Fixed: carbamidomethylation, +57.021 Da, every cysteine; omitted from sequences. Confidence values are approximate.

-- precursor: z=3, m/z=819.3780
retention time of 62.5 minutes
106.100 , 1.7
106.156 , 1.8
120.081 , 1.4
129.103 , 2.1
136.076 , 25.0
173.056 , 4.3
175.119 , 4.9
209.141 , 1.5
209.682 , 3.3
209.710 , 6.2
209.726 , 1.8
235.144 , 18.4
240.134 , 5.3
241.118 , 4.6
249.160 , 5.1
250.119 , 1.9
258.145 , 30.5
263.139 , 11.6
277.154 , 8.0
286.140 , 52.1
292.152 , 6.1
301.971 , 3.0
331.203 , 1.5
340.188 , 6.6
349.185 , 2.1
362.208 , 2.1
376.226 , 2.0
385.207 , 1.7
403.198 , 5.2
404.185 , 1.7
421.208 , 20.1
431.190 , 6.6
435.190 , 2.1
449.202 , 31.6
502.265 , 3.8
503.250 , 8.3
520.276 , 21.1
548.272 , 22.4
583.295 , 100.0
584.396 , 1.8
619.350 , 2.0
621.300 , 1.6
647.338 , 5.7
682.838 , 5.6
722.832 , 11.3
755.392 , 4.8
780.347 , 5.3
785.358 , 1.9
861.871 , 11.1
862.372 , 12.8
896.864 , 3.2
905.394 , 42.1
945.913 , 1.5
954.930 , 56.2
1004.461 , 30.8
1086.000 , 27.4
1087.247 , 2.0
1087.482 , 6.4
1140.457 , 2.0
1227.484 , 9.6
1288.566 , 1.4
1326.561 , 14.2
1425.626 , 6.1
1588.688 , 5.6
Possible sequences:
1. N(+0.98)GIYVVSYDRPGYGESDPHSSR: 98%
PTMs: deamidation on N1 | Molecular formula: C106H154N30O38 | Calculated mass: 2455.1040 Da | Precursor mass error: +3.3 ppm | Cleavages seen: 13 of 21 | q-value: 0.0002 | Measured neutral mass: 2455.112 Da | Residues the ladder does not order: N1-G2, P11-E15, S16-D17, P18-H19
Marked peaks:
imm(Y)	136.076
b2	173.056
y1	175.119
internal-YV-CO	235.144
internal-IY-CO	249.160
a3	258.145
internal-YV	263.139
internal-IY	277.154
b3	286.140
y5 2+	292.152
y3	349.185
internal-YVV	362.208
internal-IYV	376.226
a4	421.208
b4-H2O	431.190
b4	449.202
a5	520.276
b5	548.272
y5	583.295
a6	619.350
b6	647.338
y13 2+	722.832
y14 2+	780.347
y7	785.358
y15 2+	861.871
y15 2+ 13C	862.372
y16 2+	905.394
y17-H2O 2+	945.913
y17 2+	954.930
y18 2+	1004.461
y19 2+	1086.000
y12	1288.566

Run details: The sample was sourced from Arabidopsis thaliana. Experimental condition: strain: Columbia-0; genotype: wild type. Digestion: trypsin. The peptide ions were fragmented by HCD; the mass spectrometer was Q Exactive HF.